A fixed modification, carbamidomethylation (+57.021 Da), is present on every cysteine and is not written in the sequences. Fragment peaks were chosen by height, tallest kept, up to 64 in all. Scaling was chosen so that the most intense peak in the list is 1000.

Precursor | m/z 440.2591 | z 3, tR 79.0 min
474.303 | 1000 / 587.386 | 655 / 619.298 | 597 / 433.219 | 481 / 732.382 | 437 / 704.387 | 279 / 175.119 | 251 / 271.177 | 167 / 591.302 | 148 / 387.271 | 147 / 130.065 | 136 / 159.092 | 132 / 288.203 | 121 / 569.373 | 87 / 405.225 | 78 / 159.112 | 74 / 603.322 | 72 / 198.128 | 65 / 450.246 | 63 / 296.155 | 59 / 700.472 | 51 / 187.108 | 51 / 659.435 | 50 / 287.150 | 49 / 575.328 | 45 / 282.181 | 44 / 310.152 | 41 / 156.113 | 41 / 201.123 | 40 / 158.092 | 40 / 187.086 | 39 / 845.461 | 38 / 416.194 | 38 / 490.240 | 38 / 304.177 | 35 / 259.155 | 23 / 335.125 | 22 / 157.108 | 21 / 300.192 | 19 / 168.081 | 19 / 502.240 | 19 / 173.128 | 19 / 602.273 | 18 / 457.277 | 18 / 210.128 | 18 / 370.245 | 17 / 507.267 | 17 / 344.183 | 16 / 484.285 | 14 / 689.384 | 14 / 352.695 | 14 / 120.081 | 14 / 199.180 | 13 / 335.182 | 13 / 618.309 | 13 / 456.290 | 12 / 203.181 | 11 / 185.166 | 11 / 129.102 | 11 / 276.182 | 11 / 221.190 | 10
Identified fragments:
- 474.303: y4
- 587.386: y5
- 619.298: b4
- 433.219: b3
- 732.382: b5
- 704.387: a5
- 175.119: y1
- 271.177: y2-NH3
- 591.302: a4
- 387.271: y3
- 159.092: imm(W)
- 288.203: y2
- 569.373: y5-H2O
- 405.225: a3
- 159.112: internal SV-CO
- 700.472: y6
- 187.108: internal SV
- 287.150: b2-NH3
- 282.181: internal LSV-H2O
- 310.152: b4++
- 201.123: internal LS
- 158.092: y1-NH3
- 845.461: b6
- 416.194: b3-NH3
- 304.177: b2
- 157.108: y1-H2O
- 300.192: internal LSV
- 173.128: internal LS-CO
- 602.273: b4-NH3
- 457.277: y4-NH3
- 370.245: y3-NH3
- 120.081: imm(F)
- 456.290: y4-H2O
- 276.182: a2
Interpretation: RFEWLLSVLR
Probability correct: 0.99
Modifications: none
Molecular formula: C63H99N17O14
Bond coverage: 8 of 9
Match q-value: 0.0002
Protein match: Uncharacterized protein Rv2237 (Rv2237, P9WLH1)
Organism: Mycobacterium tuberculosis
Precursor neutral mass: 1317.755 Da

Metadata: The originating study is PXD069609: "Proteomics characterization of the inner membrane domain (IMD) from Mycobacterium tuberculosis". This one is from Mycobacterium tuberculosis TBR27. Membrane fractions pelleted, SDS-PAGE short run, in-gel trypsin digestion; nanoLC on C18 column, 150 min gradient, Q Exactive DDA, HCD. Proteolytic enzyme: trypsin. Acquired on Q Exactive.